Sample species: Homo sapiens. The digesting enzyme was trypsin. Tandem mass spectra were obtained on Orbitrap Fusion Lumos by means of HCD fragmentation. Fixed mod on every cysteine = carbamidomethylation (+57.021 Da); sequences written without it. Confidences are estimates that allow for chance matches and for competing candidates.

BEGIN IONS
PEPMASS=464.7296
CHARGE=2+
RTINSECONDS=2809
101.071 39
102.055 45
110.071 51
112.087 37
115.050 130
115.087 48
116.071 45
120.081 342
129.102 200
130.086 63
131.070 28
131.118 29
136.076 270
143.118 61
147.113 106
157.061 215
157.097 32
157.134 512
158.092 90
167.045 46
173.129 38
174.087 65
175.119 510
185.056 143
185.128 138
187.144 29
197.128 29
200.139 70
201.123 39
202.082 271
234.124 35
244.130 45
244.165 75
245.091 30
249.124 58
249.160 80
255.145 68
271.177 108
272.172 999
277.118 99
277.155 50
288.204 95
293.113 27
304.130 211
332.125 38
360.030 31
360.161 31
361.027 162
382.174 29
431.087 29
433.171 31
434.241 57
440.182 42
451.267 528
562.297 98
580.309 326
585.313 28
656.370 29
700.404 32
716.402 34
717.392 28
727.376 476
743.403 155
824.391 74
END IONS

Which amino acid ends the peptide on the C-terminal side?
Arginine, symbol R.

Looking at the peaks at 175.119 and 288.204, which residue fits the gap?
The interval measures 113.085 and matches leucine or isoleucine (L/I), residue mass 113.084.

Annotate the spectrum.
y1 = 175.12, y2 = 288.20, y3 = 451.27, y4 = 580.31, y5 = 727.38, b2 = 202.08, y1-NH3 = 158.09, y2-NH3 = 271.18, y3-NH3 = 434.24, y4-H2O = 562.30, y6-NH3 = 824.39, b2-NH3 = 185.06, b3-NH3 = 332.13, a2 = 174.09, int. FE-CO = 249.12, int. YL-CO = 249.16, int. FE = 277.12, int. YL = 277.16, int. EY = 293.11, int. FEY = 440.18, Imm-E = 102.06, Imm-R-NH3 = 112.09, Imm-F = 120.08, Imm-Y = 136.08

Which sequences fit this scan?
SNFEYLR (prob. 0.99)

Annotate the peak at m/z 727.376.
m/z 727.376 = y5; the last 5 residues (FEYLR), charge 1+.

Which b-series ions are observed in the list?
b2.